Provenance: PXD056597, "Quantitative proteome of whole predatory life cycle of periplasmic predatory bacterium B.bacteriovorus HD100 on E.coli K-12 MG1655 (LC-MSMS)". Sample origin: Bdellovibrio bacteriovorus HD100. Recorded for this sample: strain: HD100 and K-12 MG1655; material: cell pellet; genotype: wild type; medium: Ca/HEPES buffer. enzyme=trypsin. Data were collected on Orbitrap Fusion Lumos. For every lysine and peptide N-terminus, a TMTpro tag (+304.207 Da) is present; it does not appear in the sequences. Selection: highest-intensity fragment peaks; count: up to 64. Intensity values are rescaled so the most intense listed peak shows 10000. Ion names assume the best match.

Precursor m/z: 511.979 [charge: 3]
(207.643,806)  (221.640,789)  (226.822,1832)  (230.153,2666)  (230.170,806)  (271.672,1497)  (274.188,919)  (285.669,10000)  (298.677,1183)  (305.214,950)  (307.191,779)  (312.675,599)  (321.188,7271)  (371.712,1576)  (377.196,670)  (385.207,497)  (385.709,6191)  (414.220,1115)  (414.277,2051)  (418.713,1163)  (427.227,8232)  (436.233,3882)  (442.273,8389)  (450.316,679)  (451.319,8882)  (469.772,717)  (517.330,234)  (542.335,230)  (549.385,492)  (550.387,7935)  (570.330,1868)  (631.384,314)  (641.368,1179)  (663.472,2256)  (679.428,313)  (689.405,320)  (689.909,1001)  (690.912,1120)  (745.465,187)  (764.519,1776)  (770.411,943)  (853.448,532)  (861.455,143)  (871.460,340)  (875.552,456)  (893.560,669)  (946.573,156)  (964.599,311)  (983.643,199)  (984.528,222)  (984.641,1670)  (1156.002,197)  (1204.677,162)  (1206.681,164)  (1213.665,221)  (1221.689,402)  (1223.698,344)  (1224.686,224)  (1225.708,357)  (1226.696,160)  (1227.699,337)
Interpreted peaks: 451.319: y1, 550.387: y2, 663.472: y3, 764.519: y4, 893.560: y5, 964.599: y6, 442.273: b1, 221.640: b1++, 570.330: b2, 285.669: b2++, 641.368: b3, 321.188: b3++, 770.411: b4, 385.709: b4++, 871.460: b5, 436.233: b5++, 875.552: y5-H2O, 312.675: b3-NH3++, 377.196: b4-NH3++, 853.448: b5-H2O, 427.227: b5-H2O++, 414.277: a1, 542.335: a2, 305.214: intact tag
Top hit: HQAETLVK
How sure: almost certain, 99%
Chemical formula: C56[13C]14H118N14[15N]4O19
Protein match: Dihydroflavonol-4-reductase (dfrA, Q6MRE5)
Residues the ladder does not order: none